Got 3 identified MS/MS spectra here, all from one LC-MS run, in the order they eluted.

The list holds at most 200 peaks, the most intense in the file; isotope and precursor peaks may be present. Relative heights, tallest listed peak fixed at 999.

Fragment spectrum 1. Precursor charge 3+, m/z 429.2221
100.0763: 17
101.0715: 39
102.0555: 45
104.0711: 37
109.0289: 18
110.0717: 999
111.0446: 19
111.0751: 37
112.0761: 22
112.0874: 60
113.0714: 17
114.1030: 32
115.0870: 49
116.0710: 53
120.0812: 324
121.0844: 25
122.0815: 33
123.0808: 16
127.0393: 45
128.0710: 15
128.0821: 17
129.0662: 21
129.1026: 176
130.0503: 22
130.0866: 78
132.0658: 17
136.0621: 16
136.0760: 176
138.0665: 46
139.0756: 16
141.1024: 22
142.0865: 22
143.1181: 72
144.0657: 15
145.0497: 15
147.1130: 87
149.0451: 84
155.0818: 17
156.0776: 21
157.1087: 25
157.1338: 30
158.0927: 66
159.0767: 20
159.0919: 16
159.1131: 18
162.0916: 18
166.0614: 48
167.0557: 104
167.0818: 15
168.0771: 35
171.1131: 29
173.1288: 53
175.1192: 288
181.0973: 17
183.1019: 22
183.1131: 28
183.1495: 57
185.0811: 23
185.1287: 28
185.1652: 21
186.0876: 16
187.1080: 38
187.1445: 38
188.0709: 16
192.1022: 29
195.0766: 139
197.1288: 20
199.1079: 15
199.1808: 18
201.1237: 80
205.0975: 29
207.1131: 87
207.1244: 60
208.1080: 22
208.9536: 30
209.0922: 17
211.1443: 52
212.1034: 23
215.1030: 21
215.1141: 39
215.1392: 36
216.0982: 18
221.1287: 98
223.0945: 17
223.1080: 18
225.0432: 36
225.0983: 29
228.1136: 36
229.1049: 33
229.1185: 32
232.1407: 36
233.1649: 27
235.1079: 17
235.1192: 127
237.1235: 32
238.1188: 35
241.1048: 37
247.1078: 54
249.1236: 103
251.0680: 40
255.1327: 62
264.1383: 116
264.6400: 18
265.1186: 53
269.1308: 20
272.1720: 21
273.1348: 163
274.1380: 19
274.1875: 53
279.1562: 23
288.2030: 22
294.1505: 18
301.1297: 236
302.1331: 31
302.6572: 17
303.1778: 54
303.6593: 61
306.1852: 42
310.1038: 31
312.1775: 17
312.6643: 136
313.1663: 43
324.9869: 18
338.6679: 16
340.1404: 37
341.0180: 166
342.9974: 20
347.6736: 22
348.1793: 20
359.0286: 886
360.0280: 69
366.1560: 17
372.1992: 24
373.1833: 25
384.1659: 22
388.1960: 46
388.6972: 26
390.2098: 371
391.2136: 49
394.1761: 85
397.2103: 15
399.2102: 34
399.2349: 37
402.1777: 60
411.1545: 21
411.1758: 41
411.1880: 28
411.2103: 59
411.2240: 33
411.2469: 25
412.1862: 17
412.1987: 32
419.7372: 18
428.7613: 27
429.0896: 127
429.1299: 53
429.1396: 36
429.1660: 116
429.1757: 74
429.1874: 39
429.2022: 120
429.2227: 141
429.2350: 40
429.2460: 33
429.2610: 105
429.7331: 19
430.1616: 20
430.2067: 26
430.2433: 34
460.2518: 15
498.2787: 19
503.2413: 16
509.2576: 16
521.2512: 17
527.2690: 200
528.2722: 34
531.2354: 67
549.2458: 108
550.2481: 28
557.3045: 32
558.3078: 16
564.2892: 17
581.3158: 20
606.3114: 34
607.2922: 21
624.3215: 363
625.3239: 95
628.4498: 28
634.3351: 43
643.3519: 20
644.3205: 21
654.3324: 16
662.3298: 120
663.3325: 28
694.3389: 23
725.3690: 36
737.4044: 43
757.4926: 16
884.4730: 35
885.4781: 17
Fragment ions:
mz,ion
110.0717,imm. H
390.2098,y(4)
624.3215,y(6)
120.0812,imm. F
175.1192,y(1)
301.1297,b(2)
527.2690,y(5)
136.0760,imm. Y
273.1348,a(2)
429.2227,precursor^3
312.6643,y(6)^2
235.1192,internal PH
662.3298,b(5)
264.1383,y(5)^2
549.2458,b(4)
249.1236,internal TF
221.1287,internal TF-CO
625.3239,y(6) iso1
394.1761,internal YTF-H2O
531.2354,b(4)-H2O
158.0927,y(1)-NH3
255.1327,y(5)-H2O^2
303.6593,y(6)-H2O^2
112.0874,imm. R-NH3
402.1777,b(3)
207.1244,internal PH-CO
183.1495,internal LP-CO
247.1078,internal YT-H2O
303.1778,y(3)
265.1186,internal YT
211.1443,internal LP
391.2136,y(4) iso1
313.1663,y(6)^2 iso1
737.4044,y(7)
634.3351,a(5)
215.1141,y(2)-NH3
101.0715,internal AG-CO
111.0751,imm. H iso1
232.1407,y(2)
884.4730,y(8)
528.2722,y(5) iso1
606.3114,y(6)-H2O
237.1235,internal YT-CO
302.1331,b(2) iso1
225.0983,internal HS
550.2481,b(4) iso1
663.3325,b(5) iso1
157.1087,y(1)-H2O
121.0844,imm. F iso1
373.1833,y(4)-NH3
372.1992,y(4)-H2O
384.1659,b(3)-H2O
129.0662,internal AG
607.2922,y(6)-NH3
644.3205,b(5)-H2O
159.0767,internal SA
274.1380,a(2) iso1
216.0982,internal SAG
264.6400,y(5)^2 iso1
412.1862,internal YTF
885.4781,y(8) iso1
521.2512,a(4)
509.2576,y(5)-H2O
Assignment: HYTFLPHSAGR
Confidence: 0.99
Elemental formula: C59H84N18O15
Theoretical neutral mass: 1284.6364 Da
Explained intensity: 50%
Residues the ladder does not order: H1-Y2

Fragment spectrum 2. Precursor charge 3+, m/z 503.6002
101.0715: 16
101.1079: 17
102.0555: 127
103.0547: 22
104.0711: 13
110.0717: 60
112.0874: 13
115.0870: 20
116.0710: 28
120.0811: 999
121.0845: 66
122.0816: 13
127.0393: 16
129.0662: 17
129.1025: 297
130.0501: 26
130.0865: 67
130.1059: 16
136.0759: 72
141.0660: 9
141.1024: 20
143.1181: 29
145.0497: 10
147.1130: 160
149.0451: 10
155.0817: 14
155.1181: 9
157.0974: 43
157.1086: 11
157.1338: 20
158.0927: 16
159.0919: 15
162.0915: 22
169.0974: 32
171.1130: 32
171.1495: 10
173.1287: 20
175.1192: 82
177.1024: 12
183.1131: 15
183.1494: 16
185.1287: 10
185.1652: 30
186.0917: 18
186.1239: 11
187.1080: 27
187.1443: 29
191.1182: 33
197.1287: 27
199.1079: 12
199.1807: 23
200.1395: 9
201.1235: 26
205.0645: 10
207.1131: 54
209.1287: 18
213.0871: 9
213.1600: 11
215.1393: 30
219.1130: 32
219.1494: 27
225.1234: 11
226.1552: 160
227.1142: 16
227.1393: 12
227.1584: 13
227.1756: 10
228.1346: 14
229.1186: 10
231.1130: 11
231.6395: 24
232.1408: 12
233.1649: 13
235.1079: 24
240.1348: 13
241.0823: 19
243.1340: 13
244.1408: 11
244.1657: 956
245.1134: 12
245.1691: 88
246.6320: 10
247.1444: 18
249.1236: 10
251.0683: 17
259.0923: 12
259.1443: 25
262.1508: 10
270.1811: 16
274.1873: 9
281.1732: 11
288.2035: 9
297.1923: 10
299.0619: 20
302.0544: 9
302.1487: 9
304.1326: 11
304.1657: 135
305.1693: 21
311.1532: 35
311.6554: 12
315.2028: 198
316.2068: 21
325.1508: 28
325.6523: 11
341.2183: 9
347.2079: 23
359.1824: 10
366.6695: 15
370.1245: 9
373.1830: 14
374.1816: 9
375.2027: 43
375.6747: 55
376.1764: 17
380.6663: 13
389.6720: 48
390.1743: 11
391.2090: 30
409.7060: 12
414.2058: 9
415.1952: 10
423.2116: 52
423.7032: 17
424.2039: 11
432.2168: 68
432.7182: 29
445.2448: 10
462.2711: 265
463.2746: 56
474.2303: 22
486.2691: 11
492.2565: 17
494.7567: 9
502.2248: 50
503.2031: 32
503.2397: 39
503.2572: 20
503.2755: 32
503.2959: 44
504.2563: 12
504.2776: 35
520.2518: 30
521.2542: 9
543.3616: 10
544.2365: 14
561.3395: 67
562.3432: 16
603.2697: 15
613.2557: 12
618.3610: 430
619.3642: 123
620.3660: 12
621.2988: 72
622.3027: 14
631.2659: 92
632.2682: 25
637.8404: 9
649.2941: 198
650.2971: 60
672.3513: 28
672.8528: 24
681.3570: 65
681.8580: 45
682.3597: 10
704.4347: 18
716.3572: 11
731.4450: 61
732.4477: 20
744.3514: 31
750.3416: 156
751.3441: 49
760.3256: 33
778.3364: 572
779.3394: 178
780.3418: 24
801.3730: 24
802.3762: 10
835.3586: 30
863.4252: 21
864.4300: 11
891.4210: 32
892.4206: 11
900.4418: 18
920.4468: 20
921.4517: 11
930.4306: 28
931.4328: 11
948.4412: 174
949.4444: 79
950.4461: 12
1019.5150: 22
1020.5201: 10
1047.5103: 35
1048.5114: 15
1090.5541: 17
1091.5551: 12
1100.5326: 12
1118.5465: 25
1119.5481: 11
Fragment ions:
mz,ion
120.0811,imm. F
244.1657,y(2)
778.3364,b(6)
618.3610,y(6)
129.1025,y(1)-H2O
462.2711,y(4)
315.2028,y(3)
649.2941,b(5)
779.3394,b(6) iso1
948.4412,b(8)
226.1552,y(2)-H2O
147.1130,y(1)
750.3416,a(6)
304.1657,internal GVF
102.0555,imm. E
619.3642,y(6) iso1
245.1691,y(2) iso1
949.4444,b(8) iso1
621.2988,a(5)
130.0865,y(1)-NH3
561.3395,y(5)
121.0845,imm. F iso1
681.3570,y(12)^2
731.4450,y(7)
650.2971,b(5) iso1
463.2746,y(4) iso1
207.1131,a(2)
502.2248,internal SREE
751.3441,a(6) iso1
389.6720,b(6)^2
681.8580,y(12)^2 iso1
157.0974,internal GV
375.2027,internal GVFA
1047.5103,b(9)
760.3256,b(6)-H2O
191.1182,internal FA-CO
169.0974,internal AP
219.1130,internal FA
171.1130,internal LG
891.4210,b(7)
520.2518,b(4)
215.1393,internal EL-CO
391.2090,b(3)
143.1181,internal LG-CO
672.3513,y(12)-H2O^2
325.1508,b(5)^2
930.4306,b(8)-H2O
219.1494,internal VF-CO
231.6395,y(4)^2
235.1079,b(2)
672.8528,y(12)-H2O^2 iso1
780.3418,b(6) iso2
1019.5150,a(9)
316.2068,y(3) iso1
863.4252,a(7)
305.1693,internal GVF iso1
732.4477,y(7) iso1
920.4468,a(8)
141.1024,internal AP-CO
241.0823,internal EE-H2O
247.1444,internal VF
101.1079,imm. K
492.2565,a(4)
270.1811,internal LGV
130.1059,y(1)-H2O iso1
562.3432,y(5) iso1
1048.5114,b(9) iso1
622.3027,a(5) iso1
373.1830,internal SRE
544.2365,internal REEE
227.1584,y(2)-H2O iso1
380.6663,b(6)-H2O^2
112.0874,imm. R-NH3
243.1340,internal EL
620.3660,y(6) iso2
227.1393,y(2)-NH3
259.0923,internal EE
232.1408,y(4)^2 iso1
950.4461,b(8) iso2
892.4206,b(7) iso1
281.1732,y(5)^2
390.1743,b(6)^2 iso1
225.1234,internal EL-H2O
244.1408,internal SR
325.6523,b(5)^2 iso1
931.4328,b(8)-H2O iso1
864.4300,a(7) iso1
921.4517,a(8) iso1
297.1923,y(3)-H2O
682.3597,y(12)^2 iso2
445.2448,y(4)-NH3
415.1952,internal REE
1020.5201,a(9) iso1
521.2542,b(4) iso1
374.1816,b(3)-NH3
637.8404,y(11)^2
Assignment: FSREEELGVFAPK
Confidence: 0.99
Elemental formula: C69H105N17O21
Theoretical neutral mass: 1507.7671 Da
Explained intensity: 78%
Residues the ladder does not order: none

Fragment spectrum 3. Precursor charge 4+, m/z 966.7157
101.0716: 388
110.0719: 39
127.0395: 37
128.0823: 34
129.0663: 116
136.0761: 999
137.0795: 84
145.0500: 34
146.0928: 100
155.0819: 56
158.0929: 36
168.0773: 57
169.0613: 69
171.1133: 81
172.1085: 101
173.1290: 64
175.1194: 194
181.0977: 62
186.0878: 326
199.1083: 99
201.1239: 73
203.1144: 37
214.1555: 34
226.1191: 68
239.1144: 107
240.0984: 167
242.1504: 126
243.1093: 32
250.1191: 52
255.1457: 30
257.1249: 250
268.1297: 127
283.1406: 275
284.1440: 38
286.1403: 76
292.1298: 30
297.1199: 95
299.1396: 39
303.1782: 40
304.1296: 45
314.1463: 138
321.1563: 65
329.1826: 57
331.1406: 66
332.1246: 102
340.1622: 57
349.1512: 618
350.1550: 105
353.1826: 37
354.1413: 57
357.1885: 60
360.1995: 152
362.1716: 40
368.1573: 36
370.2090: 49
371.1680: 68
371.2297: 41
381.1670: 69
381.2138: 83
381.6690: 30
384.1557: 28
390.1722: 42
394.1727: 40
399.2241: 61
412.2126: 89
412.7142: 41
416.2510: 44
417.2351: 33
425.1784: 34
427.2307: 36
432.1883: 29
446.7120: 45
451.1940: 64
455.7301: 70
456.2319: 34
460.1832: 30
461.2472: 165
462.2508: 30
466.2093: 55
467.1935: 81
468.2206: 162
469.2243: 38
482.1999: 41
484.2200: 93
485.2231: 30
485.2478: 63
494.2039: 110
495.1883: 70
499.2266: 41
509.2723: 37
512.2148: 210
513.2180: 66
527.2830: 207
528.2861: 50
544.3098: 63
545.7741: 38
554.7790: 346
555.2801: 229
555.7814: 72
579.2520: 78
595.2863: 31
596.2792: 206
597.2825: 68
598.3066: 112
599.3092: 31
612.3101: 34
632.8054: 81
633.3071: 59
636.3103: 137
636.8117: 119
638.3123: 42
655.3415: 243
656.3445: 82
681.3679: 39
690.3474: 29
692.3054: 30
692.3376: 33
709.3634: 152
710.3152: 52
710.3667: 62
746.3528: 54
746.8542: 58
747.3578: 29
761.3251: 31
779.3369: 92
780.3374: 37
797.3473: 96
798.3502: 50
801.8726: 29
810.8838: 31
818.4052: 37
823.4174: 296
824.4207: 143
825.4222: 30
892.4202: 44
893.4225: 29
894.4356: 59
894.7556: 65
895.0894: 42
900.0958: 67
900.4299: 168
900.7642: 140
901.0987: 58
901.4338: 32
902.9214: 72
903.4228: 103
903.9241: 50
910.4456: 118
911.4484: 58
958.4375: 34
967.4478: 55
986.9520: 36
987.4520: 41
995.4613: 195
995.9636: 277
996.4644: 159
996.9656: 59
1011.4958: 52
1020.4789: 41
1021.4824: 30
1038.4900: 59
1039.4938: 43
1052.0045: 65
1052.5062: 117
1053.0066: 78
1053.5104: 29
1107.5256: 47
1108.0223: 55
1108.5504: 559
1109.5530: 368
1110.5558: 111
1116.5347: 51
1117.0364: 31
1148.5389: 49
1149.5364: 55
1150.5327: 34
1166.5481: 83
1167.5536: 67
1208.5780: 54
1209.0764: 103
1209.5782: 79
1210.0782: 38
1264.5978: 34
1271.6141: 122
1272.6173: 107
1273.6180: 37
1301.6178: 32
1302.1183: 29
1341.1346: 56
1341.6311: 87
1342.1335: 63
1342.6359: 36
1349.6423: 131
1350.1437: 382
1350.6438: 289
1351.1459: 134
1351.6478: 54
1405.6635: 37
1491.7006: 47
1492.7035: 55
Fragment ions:
mz,ion
136.0761,imm. Y
349.1512,b(3)
1108.5504,y(10)
101.0716,a(1)
1350.1437,y(25)^2 iso1
1109.5530,y(10) iso1
554.7790,y(10)^2
186.0878,b(2)
823.4174,y(7)
1350.6438,y(25)^2 iso2
995.9636,y(18)^2 iso1
283.1406,internal QPG
257.1249,internal QQ
655.3415,internal PTSLQQ
555.2801,y(10)^2 iso1
512.2148,b(4)
527.2830,internal PTSLQ
596.2792,internal PGQGQQ
995.4613,y(18)^2
175.1194,y(1)
900.4299,y(25)^3 iso1
461.2472,y(4)
468.2206,internal PGQGQ
996.4644,y(18)^2 iso2
360.1995,y(3)
824.4207,y(7) iso1
900.7642,y(25)^3 iso2
314.1463,internal QGQ
636.3103,y(11)^2
1351.1459,y(25)^2 iso3
1349.6423,y(25)^2
268.1297,internal PTS-H2O
242.1504,internal LQ
1271.6141,y(11)
636.8117,y(11)^2 iso1
1052.5062,y(19)^2 iso1
598.3066,y(5)
1110.5558,y(10) iso2
494.2039,b(4)-H2O
239.1144,internal HT
1272.6173,y(11) iso1
350.1550,b(3) iso1
1209.0764,y(22)^2 iso1
903.4228,y(16)^2 iso1
332.1246,b(3)-NH3
199.1083,internal PT
797.3473,b(7)
484.2200,a(4)
779.3369,b(7)-H2O
412.2126,y(7)^2
1341.6311,y(25)-NH3^2 iso1
137.0795,imm. Y iso1
1166.5481,b(10)
656.3445,internal PTSLQQ iso1
171.1133,internal IG
1209.5782,y(22)^2 iso2
1053.0066,y(19)^2 iso2
286.1403,internal PTS
201.1239,internal SL
902.9214,y(16)^2
555.7814,y(10)^2 iso2
495.1883,b(4)-NH3
455.7301,y(8)^2
169.0613,b(2)-NH3
597.2825,internal PGQGQQ iso1
371.1680,internal GQGQ
226.1191,internal QP
1167.5536,b(10) iso1
900.0958,y(25)^3
513.2180,b(4) iso1
331.1406,b(3)-H2O
1052.0045,y(19)^2
321.1563,a(3)
173.1290,internal SL-CO
1342.1335,y(25)-NH3^2 iso2
181.0977,internal PT-H2O
399.2241,internal PTSL
996.9656,y(18)^2 iso3
1038.4900,b(9)
746.8542,y(13)^2 iso1
901.0987,y(25)^3 iso3
340.1622,internal PGQG
329.1826,internal SLQ
168.0773,b(2)-H2O
1341.1346,y(25)-NH3^2
155.0819,internal PG
1108.0223,y(20)-NH3^2 iso1
1149.5364,b(10)-H2O iso1
1492.7035,y(13) iso1
1208.5780,y(22)^2
746.3528,y(13)^2
1011.4958,y(9)
710.3152,b(6)
528.2861,internal PTSLQ iso1
798.3502,b(7) iso1
903.9241,y(16)^2 iso2
1148.5389,b(10)-H2O
370.2090,internal LQQ
1107.5256,y(20)-NH3^2
1491.7006,y(13)
892.4202,b(8)-H2O
1039.4938,b(9) iso1
412.7142,y(7)^2 iso1
1020.4789,b(9)-H2O
987.4520,y(18)-NH3^2 iso1
362.1716,internal YPT
303.1782,y(2)
110.0719,imm. H
1210.0782,y(22)^2 iso3
284.1440,internal QPG iso1
545.7741,y(10)-H2O^2
469.2243,internal PGQGQ iso1
780.3374,b(7)-H2O iso1
1273.6180,y(11) iso2
158.0929,a(2)
986.9520,y(18)-NH3^2
1342.6359,y(25)-NH3^2 iso3
427.2307,internal GQQI
456.2319,y(8)^2 iso1
214.1555,internal LQ-CO
1150.5327,b(10)-H2O iso2
958.4375,y(17)-NH3^2
243.1093,internal GQG
599.3092,y(5) iso1
1021.4824,b(9)-H2O iso1
485.2231,a(4) iso1
825.4222,y(7) iso2
692.3054,b(6)-H2O
462.2508,y(4) iso1
893.4225,b(8)-H2O iso1
747.3578,y(13)^2 iso2
1053.5104,y(19)^2 iso3
801.8726,y(14)-NH3^2
384.1557,internal GYY
Assignment: QGYYPTSLQQPGQGQQIGQGQQGYYPTSPQHTGQR
Confidence: 0.99
Elemental formula: C167H247N51O56
Theoretical neutral mass: 3862.8048 Da
Explained intensity: 81%
Residues the ladder does not order: Q1-G2, P5-T6, L8-Q9, P11-Q13, G14-Q16, G18-Q19, G20-Q22, G23-Y24, P29-Q30

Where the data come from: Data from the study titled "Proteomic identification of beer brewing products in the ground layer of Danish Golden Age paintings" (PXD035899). Enzymatic digestion was performed using trypsin. Fragmentation: HCD; instrument: Q Exactive HF.